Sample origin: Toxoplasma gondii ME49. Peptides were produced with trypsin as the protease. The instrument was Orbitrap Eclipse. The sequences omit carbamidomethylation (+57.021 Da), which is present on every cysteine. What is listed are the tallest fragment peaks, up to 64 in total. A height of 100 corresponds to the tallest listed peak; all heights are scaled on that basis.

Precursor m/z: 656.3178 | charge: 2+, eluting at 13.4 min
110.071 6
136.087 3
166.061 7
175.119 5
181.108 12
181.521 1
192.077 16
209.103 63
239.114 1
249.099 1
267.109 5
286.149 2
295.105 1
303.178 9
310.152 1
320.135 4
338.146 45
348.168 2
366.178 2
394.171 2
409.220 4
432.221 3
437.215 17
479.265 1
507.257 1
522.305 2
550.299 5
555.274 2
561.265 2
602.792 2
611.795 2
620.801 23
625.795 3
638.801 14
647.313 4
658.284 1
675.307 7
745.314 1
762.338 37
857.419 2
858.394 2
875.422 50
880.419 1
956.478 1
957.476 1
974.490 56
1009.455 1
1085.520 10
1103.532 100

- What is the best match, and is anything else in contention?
    AHEVLSNEEQR	high, 99%

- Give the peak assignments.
  immonium H (110.071); y1 (175.119); a2 (181.108); b2 (209.103); int HE-CO (239.114); int HE-H2O (249.099); int HE (267.109); y2-NH3 (286.149); y2 (303.178); a3 (310.152); b3-H2O (320.135); b3 (338.146); int HEV-H2O (348.168); int HEV (366.178); a4 (409.220); y3 (432.221); b4 (437.215); int HEVL (479.265); a5 (522.305); b5 (550.299); y4 (561.265); y10-H2O++ (611.795); y10++ (620.801); p-H2O++ (647.313); y5-NH3 (658.284); y5 (675.307); y6-NH3 (745.314); y6 (762.338); y7-H2O (857.419); y7-NH3 (858.394); y7 (875.422); b8 (880.419); y8-H2O (956.478); y8-H2O 13C (957.476); y8 (974.490); b9 (1009.455); y9-H2O (1085.520); y9 (1103.532)

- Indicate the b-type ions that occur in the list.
  b2, b3, b4, b5, b8 and b9.

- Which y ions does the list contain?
  y1, y2, y3, y4, y5, y6, y7, y8, y9 and y10.